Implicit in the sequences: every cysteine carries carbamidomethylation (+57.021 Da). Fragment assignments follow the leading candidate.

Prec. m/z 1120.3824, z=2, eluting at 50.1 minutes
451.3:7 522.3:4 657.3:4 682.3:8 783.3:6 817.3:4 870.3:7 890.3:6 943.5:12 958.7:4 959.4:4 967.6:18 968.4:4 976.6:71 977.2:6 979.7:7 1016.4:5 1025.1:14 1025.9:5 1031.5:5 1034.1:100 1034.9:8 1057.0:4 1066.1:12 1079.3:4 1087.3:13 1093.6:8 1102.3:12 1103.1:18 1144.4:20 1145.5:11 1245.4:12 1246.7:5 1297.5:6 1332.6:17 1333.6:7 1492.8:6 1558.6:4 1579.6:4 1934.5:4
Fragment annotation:
- y4, 451.3
- y5, 522.3
- y6, 682.3
- y7, 783.3
- y8, 943.5
- y10, 1087.3
- y11, 1144.4
- y12, 1245.4
- y13, 1332.6
- y15, 1579.6
- y16^2, 870.3
- y18^2, 976.6
- y19^2, 1034.1
- b12, 1297.5
- b14, 1558.6
- y19-H2O^2, 1025.1
- b7-H2O, 890.3
- b8-H2O, 977.2
- b9-NH3, 1079.3
- y11 13C, 1145.5
- y13 13C, 1333.6
Ranking: {"[Acetyl]-MDPDCSCSTGGSCTCAGSCK": "very high"}
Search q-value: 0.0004
Measured neutral mass: 2238.750 Da
Residues whose order the peaks leave open: P3-D4, S6-C7, G11-S12, G17-K20

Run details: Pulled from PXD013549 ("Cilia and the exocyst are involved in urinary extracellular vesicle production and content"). Sample species: Canis lupus familiaris. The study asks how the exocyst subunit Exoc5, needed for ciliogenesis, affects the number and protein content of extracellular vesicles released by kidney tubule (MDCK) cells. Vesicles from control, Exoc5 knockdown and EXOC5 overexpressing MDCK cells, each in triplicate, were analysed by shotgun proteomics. Experimental condition: strain: MDCK; material: extracellular vesicles from conditioned medium; medium: MEM with 5% exosome-depleted FBS; extract: ultracentrifugation pellet, tryptic digest. Digestion of the proteins employed trypsin. What were the spectra measured on? LTQ Orbitrap Elite. MS2 resolution: low (0.5 m/z tolerance).